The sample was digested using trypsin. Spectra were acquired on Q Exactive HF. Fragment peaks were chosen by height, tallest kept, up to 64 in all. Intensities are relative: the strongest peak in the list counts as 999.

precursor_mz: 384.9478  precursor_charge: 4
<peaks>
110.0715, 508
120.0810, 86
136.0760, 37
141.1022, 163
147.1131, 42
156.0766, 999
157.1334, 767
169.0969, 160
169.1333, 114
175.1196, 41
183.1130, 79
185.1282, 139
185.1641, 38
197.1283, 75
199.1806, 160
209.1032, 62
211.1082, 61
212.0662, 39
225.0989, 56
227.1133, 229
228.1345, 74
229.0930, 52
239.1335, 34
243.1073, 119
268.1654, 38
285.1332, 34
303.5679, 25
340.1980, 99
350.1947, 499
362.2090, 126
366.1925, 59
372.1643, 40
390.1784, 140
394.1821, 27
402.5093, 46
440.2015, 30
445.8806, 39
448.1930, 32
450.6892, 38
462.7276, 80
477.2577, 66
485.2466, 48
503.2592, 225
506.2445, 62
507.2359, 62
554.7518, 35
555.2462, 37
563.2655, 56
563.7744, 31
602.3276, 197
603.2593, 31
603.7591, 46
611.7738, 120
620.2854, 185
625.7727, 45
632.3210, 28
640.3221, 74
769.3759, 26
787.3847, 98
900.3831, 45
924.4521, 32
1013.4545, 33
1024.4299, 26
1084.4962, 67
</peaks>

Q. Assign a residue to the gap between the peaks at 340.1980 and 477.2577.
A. Here the gap is 137.0597, a match for histidine (H) with its residue mass of 137.0589.

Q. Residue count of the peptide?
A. Peptide length = 13 residues.

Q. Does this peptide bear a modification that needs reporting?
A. No reportable modification.

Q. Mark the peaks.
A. 156.0766 y1, 157.1334 a2, 110.0715 Imm-H, 227.1133 y2, 620.2854 y10++, 185.1282 b2, 611.7738 y10-NH3++, 340.1980 y3, 787.3847 y6, 120.0810 Imm-F, 462.7276 y7++, 228.1345 int. LN, 640.3221 y5, 477.2577 y4, 209.1032 y2-H2O, 506.2445 y8++, 225.0989 int. SH, 563.2655 y9++, 229.0930 int. NN, 372.1643 int. SHF, 136.0760 Imm-Y, 554.7518 y9-NH3++, 285.1332 int. HF, 239.1335 y4++, 924.4521 y7

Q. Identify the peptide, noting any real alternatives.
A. ALLNNSHFYHLAH
Reliability: 0.99

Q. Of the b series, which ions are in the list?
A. b2.

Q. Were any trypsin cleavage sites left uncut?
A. None.

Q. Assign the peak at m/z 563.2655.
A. Peak m/z 563.2655 -> y9++: the last 9 residues (NSHFYHLAH), charge 2+.